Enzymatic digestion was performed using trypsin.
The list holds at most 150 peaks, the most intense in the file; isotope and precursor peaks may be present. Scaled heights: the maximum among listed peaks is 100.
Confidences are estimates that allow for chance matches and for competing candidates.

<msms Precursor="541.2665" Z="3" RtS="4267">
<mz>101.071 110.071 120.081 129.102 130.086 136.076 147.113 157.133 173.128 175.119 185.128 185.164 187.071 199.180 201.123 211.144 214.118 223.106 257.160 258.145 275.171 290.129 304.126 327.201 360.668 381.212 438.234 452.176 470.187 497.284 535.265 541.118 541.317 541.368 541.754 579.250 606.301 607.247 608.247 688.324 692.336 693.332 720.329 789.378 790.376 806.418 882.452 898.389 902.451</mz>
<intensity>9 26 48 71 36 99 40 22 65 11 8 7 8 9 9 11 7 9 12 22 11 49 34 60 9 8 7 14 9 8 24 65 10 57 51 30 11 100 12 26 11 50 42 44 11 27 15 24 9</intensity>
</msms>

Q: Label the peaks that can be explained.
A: 101.071 imm(Q), 110.071 imm(H), 129.102 y1-H2O, 130.086 y1-NH3, 136.076 imm(Y), 147.113 y1, 257.160 y2-H2O, 258.145 y2-NH3, 275.171 y2, 304.126 b5++, 360.668 b6++, 438.234 y3, 452.176 b4-H2O, 470.187 b4, 535.265 precursor-H2O+++, 579.250 a5, 607.247 b5, 608.247 b5 isotope, 688.324 y5, 692.336 a6, 720.329 b6, 789.378 y6, 790.376 y6 isotope

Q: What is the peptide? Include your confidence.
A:
  [-17.0265]-QDKDHLLTSYYQK | 0.99

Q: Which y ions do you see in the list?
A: y1, y2, y3, y5 and y6.

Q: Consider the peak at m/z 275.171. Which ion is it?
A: The peak at m/z 275.171 is y2: the last 2 residues (QK), charge 1+.

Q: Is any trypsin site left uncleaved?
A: Cleavage was missed after K3, for a total of 1.

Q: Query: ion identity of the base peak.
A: The identity of the m/z 607.247 peak is b5: the first 5 residues (QDKDH), charge 1+.